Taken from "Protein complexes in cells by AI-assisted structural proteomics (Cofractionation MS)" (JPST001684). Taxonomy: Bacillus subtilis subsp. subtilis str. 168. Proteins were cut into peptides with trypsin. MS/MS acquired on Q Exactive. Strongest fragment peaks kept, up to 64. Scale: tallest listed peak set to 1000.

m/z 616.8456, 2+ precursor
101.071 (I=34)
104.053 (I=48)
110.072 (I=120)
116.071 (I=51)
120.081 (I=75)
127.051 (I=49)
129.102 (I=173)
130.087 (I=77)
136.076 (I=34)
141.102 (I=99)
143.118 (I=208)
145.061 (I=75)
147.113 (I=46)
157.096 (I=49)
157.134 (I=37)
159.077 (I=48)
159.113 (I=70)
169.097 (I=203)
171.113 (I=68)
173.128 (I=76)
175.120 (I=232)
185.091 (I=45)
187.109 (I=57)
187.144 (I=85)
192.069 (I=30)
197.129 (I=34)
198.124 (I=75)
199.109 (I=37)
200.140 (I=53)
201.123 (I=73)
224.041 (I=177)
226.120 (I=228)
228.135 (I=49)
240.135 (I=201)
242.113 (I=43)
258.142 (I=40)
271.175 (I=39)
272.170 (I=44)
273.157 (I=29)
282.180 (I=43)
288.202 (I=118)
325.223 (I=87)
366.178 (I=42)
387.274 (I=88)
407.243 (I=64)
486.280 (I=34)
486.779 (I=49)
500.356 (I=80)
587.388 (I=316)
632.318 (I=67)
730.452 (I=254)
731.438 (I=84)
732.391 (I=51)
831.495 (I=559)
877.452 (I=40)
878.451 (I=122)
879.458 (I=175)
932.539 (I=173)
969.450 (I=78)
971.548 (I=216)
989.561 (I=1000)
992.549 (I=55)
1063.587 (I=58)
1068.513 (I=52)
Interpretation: GSVGTTE(+14.02)SLVIR
Certainty: very likely
Alternative assignments: none in contention
Chemical formula: C52H93N15O19; Backbone bonds with an ion: 10 of 11; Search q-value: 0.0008; Protein: Fructose-1,6-bisphosphatase class 2 (glpX, Q03224); Protein positions: 285-296; Protein's organism: Bacillus subtilis; Order not shown by the fragments: G1-S2
Peak annotations:
175.120  y1
288.202  y2
387.274  y3
500.356  y4
587.388  y5
730.452  y6
831.495  y7
932.539  y8
989.561  y9
145.061  b2
271.175  y2-17
407.243  y7-18(2+)
971.548  y9-18
486.280  y9-18(2+)
486.779  y9-17(2+)
127.051  b2-18
226.120  b3-18
129.102  internal VG-28
157.096  internal VG
159.077  internal GT
159.113  internal SV-28
169.097  internal SV-18
173.128  internal SL-28
187.109  internal SV
201.123  internal SL